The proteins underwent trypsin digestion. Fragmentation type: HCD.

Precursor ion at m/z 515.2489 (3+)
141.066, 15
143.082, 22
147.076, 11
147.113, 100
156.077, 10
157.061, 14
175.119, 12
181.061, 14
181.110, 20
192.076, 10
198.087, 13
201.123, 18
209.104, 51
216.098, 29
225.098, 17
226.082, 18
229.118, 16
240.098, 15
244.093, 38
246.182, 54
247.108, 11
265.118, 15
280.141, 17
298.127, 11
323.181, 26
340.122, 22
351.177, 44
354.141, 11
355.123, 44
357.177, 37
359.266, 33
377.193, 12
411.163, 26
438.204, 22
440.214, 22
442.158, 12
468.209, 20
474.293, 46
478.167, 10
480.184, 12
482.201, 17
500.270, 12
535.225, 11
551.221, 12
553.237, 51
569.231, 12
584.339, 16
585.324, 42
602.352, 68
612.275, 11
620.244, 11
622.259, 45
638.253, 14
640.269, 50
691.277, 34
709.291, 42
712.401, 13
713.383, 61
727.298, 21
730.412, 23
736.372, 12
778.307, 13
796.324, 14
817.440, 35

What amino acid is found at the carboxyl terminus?
Residue: lysine (K).

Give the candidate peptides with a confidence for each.
AAAHSDSSSQQDLVK
Assignment confidence: 99%
Alternatives: none close

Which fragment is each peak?
b2	143.08
y1	147.11
internal AH-CO	181.11
internal SQ-H2O	198.09
internal DL-CO	201.12
internal AH	209.10
internal SQ	216.10
internal HS	225.10
internal DL	229.12
internal QD	244.09
y2	246.18
internal AAH	280.14
a4	323.18
b4	351.18
internal QDL	357.18
y3	359.27
internal AHSD	411.16
y4	474.29
b6-H2O	535.23
b6	553.24
y5-H2O	584.34
y5-NH3	585.32
y5	602.35
a7	612.28
b7-H2O	622.26
b7	640.27
b8-H2O	709.29
y6-H2O	712.40
y6-NH3	713.38
b8	727.30
y6	730.41
b9-H2O	796.32
y7	817.44

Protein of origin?
Fatty acid synthase (FASN, F7DDN1), residues 2198 to 2212.

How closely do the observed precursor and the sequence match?
The theoretical m/z is 515.2497, which gives an error of -1.6 ppm.

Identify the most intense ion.
Ion: y1. m/z: 147.113. Corresponds to the last residue (K), charge 1+.